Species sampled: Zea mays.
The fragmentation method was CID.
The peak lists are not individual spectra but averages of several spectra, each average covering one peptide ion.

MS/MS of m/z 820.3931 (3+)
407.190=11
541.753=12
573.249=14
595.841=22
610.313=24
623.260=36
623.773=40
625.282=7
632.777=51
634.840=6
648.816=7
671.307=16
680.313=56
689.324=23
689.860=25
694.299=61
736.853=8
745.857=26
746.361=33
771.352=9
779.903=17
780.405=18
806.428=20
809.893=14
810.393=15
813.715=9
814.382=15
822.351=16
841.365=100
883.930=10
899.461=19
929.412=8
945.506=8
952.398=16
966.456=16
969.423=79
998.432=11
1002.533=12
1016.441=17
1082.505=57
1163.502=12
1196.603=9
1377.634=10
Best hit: KPEEASEASSFTLIQFADTMEK
Assignment confidence: 0.99
Elemental formula: C107H167N25O39S; Theoretical neutral mass: 2458.1574 Da
What each peak is: 407.190: y3, 623.260: y5, 694.299: y6, 841.365: y7, 969.423: y8, 1082.505: y9, 541.753: y9²⁺, 648.816: y11²⁺, 771.352: b7, 929.412: b9, 1016.441: b10, 1163.502: b11, 632.777: b12²⁺, 1377.634: b13, 689.324: b13²⁺, 745.857: b14²⁺, 809.893: b15²⁺, 952.398: y8-NH3, 625.282: b6-NH3, 998.432: b10-H2O, 573.249: b11-H2O²⁺, 623.773: b12-H2O²⁺, 680.313: b13-H2O²⁺, 736.853: b14-H2O²⁺, 814.382: precursor-H2O³⁺, 746.361: b14²⁺ 13C, 810.393: b15²⁺ 13C